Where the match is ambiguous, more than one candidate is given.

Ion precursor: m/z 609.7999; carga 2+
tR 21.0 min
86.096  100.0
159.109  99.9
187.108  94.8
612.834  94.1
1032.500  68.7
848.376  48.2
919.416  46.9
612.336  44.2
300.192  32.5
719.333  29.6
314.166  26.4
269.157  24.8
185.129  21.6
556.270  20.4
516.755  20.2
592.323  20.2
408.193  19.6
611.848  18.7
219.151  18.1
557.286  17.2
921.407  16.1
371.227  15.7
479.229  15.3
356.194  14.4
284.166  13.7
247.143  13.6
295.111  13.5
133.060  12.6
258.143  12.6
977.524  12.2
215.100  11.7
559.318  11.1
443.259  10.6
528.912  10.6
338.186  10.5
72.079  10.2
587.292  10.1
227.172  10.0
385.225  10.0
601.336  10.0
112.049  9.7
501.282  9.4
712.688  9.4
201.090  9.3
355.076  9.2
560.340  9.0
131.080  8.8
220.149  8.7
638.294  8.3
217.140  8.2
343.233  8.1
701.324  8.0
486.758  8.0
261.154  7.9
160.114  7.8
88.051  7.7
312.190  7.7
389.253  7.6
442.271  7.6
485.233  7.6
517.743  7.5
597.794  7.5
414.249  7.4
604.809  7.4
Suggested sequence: SVLAEYAESHL (very strong)
PTMs: none
Formula: C54H83N13O19
Monoisotopic mass: 1217.5928 Da
Explained intensity: 46%
Cleavages seen: 8 of 10
Species: Pseudomonas putida
Assignments: imm(V) at 72.079; imm(L/I) at 86.096; internal LA at 185.129; b2 at 187.108; y2 at 269.157; b3 at 300.192; y3-18 at 338.186; a4 at 343.233; y3 at 356.194; b4 at 371.227; y4 at 485.233; y9^2+ at 516.755; y5 at 556.270; y10-18^2+ at 557.286; y6-18 at 701.324; y6 at 719.333; y7 at 848.376; y8 at 919.416; y9 at 1032.500

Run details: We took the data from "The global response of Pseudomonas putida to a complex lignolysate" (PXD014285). The sample originates from Pseudomonas putida KT2440. Conditions of this sample: strain: KT2440; material: cell pellet; time: 10 hours. Proteolysis: trypsin. Mass spectrometer: 6550 iFunnel Q-TOF LC/MS.